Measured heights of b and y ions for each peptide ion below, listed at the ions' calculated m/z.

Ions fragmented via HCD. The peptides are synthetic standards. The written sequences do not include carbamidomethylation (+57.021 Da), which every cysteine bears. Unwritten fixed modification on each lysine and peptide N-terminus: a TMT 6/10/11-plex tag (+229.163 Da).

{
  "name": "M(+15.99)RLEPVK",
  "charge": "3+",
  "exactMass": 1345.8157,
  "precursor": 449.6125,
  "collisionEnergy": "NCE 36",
  "peaks": {"267.157": [40, "b2²⁺"], "286.702": [200, "y3²⁺"], "376.276": [609, "y1"], "377.206": [10, "b1"], "388.220": [80, "b4²⁺"], "475.344": [250, "y2"], "485.816": [200, "y6²⁺"], "572.397": [999, "y3"], "701.440": [60, "y4"], "814.524": [60, "y5"]}
}

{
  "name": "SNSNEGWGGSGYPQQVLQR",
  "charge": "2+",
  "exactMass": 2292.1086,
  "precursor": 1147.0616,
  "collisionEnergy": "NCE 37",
  "peaks": {"175.119": [549, "y1"], "303.178": [210, "y2"], "317.202": [450, "b1"], "416.262": [330, "y3"], "431.245": [420, "b2"], "515.330": [270, "y4"], "518.277": [360, "b3"], "632.320": [569, "b4"], "643.389": [140, "y5"], "761.363": [999, "b5"], "818.384": [509, "b6"], "868.500": [939, "y7"], "1004.464": [250, "b7"], "1061.485": [200, "b8"], "1088.585": [190, "y9"], "1118.506": [160, "b9"], "1175.617": [160, "y10"], "1205.538": [140, "b10"], "1232.638": [220, "y11"], "1262.560": [310, "b11"], "1289.660": [539, "y12"], "1425.623": [330, "b12"], "1532.760": [310, "y14"]}
}

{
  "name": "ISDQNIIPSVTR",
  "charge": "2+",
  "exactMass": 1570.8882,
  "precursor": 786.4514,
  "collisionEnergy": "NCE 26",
  "peaks": {"175.119": [270, "y1"], "343.254": [430, "b1"], "430.286": [100, "b2"], "545.313": [999, "b3"], "559.320": [529, "y5"], "672.404": [220, "y6"], "673.372": [60, "b4"], "899.531": [120, "y8"], "900.499": [360, "b6"], "1013.583": [899, "b7"], "1027.589": [879, "y9"], "1142.616": [100, "y10"], "1229.648": [539, "y11"], "1397.784": [130, "b11"]}
}

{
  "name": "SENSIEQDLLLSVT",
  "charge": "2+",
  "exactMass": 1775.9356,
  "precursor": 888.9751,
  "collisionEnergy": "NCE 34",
  "peaks": {"560.288": [95, "b3"], "647.320": [231, "b4"], "760.404": [999, "b5"], "889.446": [988, "b6"], "1017.505": [84, "b7"], "1132.532": [841, "b8"], "1245.616": [526, "b9"], "1358.700": [231, "b10"], "1471.784": [63, "b11"]}
}

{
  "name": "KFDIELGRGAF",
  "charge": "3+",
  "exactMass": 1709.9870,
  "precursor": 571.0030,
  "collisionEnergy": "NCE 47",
  "peaks": {"166.086": [250, "y1"], "237.123": [30, "y2"], "294.218": [60, "b1²⁺"], "310.679": [10, "y6²⁺"], "367.752": [40, "b2²⁺"], "425.265": [999, "b3²⁺"], "450.246": [30, "y4"], "481.807": [110, "b4²⁺"], "507.267": [60, "y5"], "546.329": [300, "b5²⁺"], "587.428": [30, "b1"], "602.871": [30, "b6²⁺"], "620.352": [180, "y6"], "631.381": [50, "b7²⁺"], "749.394": [50, "y7"], "849.523": [50, "b3"], "862.478": [160, "y8"], "962.608": [10, "b4"], "977.505": [40, "y9"], "1091.650": [10, "b5"], "1124.573": [20, "y10"]}
}

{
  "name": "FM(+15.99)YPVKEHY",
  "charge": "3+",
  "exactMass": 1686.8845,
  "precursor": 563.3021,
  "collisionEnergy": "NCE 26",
  "peaks": {"182.081": [40, "y1"], "319.140": [250, "y2"], "377.239": [20, "b1"], "403.224": [90, "y4²⁺"], "448.183": [90, "y3"], "501.285": [130, "y6²⁺"], "524.274": [150, "b2"], "582.816": [30, "y7²⁺"], "620.862": [360, "b6²⁺"], "685.383": [999, "b7²⁺"], "687.337": [260, "b3"], "753.913": [110, "b8²⁺"], "805.441": [170, "y4"], "883.459": [50, "b5"], "904.509": [20, "y5"], "1001.562": [40, "y6"]}
}

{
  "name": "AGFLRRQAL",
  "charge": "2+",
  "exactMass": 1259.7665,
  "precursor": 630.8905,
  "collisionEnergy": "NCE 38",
  "peaks": {"132.102": [179, "y1"], "203.139": [95, "y2"], "301.207": [515, "b1"], "358.229": [221, "b2"], "387.745": [168, "b5²⁺"], "452.280": [74, "y7²⁺"], "465.795": [978, "b6²⁺"], "480.791": [105, "y8²⁺"], "487.299": [852, "y4"], "505.297": [589, "b3"], "529.825": [568, "b7²⁺"], "565.343": [999, "b8²⁺"], "618.381": [641, "b4"], "643.400": [158, "y5"], "756.484": [116, "y6"], "774.482": [305, "b5"], "903.552": [63, "y7"], "960.574": [231, "y8"]}
}

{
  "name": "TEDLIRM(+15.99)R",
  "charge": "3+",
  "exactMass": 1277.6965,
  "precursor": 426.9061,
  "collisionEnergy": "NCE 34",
  "peaks": {"175.119": [136, "y1"], "322.154": [15, "y2"], "331.218": [45, "b1"], "352.715": [318, "y5²⁺"], "410.229": [45, "y6²⁺"], "460.260": [182, "b2"], "479.282": [106, "b6²⁺"], "552.800": [30, "b7²⁺"], "575.287": [999, "b3"], "688.371": [182, "b4"], "801.456": [30, "b5"]}
}

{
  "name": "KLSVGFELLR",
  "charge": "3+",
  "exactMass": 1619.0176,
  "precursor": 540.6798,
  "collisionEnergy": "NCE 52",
  "peaks": {"175.119": [999, "y1"], "288.203": [100, "y2"], "294.218": [280, "b1²⁺"], "350.760": [150, "b2²⁺"], "394.276": [519, "b3²⁺"], "401.287": [210, "y3"], "443.810": [180, "b4²⁺"], "472.321": [649, "b5²⁺"], "530.330": [40, "y4"], "545.855": [100, "b6²⁺"], "587.428": [110, "b1"], "610.376": [20, "b7²⁺"], "677.398": [30, "y5"], "700.512": [40, "b2"], "734.420": [90, "y6"], "787.544": [70, "b3"], "833.488": [30, "y7"], "920.520": [50, "y8"], "943.634": [50, "b5"], "1033.604": [60, "y9"]}
}